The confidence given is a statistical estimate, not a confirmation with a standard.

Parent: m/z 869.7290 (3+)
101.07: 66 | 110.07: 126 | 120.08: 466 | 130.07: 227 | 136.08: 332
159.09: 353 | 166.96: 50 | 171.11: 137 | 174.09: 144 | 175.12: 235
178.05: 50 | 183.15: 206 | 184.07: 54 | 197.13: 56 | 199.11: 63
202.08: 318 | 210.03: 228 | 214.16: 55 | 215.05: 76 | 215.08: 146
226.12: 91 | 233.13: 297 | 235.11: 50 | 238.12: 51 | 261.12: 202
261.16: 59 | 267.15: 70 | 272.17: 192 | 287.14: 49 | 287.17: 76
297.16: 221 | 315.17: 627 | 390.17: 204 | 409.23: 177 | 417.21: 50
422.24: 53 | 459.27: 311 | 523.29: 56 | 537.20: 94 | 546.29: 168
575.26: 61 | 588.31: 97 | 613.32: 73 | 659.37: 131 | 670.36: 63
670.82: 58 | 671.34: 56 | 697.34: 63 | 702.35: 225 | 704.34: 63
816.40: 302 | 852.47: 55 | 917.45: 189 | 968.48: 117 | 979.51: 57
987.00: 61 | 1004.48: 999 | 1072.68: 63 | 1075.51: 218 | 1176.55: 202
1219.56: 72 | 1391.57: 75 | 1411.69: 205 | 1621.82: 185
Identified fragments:
- y1 +R, 175.12
- y4 +GNL, 459.27
- y5 +E, 588.31
- y6 +N, 702.35
- y7 +N, 816.40
- y8 +T, 917.45
- y9 +S, 1004.48
- y10 +A, 1075.51
- y11 +T, 1176.55
- b2 +NS, 202.08
- b3 +L, 315.17
- b2-H2O, 184.07
- b3-H2O, 297.16
- a2, 174.09
- a3, 287.17
- internal QP, 226.12
- internal PY-CO, 233.13
- internal FS, 235.11
- internal PY, 261.12
- internal SAQ, 287.14
- internal PYE, 390.17
- internal PYEM[+15.9949], 537.20
- immonium Q, 101.07
- immonium F, 120.08
- immonium Y, 136.08
Peptide: NSLFFSAQPYEM[+15.9949]TASTNNEGNLR, 99%
PTMs: oxidation on M12; Formula: C111H167N31O40S; Calculated mass: 2606.1707 Da; Precursor error: -2.1 ppm; Share of listed intensity explained: 60%; Bonds covered: 11 of 22; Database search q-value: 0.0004

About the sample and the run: Cleavage enzyme: trypsin. The data come from Q Exactive HF.